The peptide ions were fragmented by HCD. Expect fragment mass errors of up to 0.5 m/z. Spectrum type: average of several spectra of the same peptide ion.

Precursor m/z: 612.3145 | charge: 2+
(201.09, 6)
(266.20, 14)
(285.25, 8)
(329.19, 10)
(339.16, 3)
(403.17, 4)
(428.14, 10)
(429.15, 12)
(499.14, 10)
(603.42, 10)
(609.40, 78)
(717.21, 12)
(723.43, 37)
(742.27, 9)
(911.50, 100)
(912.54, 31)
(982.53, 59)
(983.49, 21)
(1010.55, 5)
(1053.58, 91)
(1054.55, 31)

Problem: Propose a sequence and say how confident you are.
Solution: AVAAGMNPMDL(+6)K (0.99)

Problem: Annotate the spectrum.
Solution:
266.20,y2
285.25,a4
428.14,y7 2+
603.42,parent-H2O 2+
609.40,y5
723.43,y6
911.50,y8
912.54,y8 isotope
982.53,y9
983.49,y9 isotope
1053.58,y10
1054.55,y10 isotope

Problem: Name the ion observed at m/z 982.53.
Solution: m/z 982.53, ion y9, the last 9 residues (AGMNPMDLK), charge 1+.

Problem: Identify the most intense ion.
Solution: The signal at m/z 911.50 corresponds to y8, namely the last 8 residues (GMNPMDLK), charge 1+.

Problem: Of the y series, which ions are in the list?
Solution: y2, y5, y6, y7, y8, y9 and y10.

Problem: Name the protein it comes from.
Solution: Chaperonin GroEL (groEL, P0A6F5), residues 106 to 117.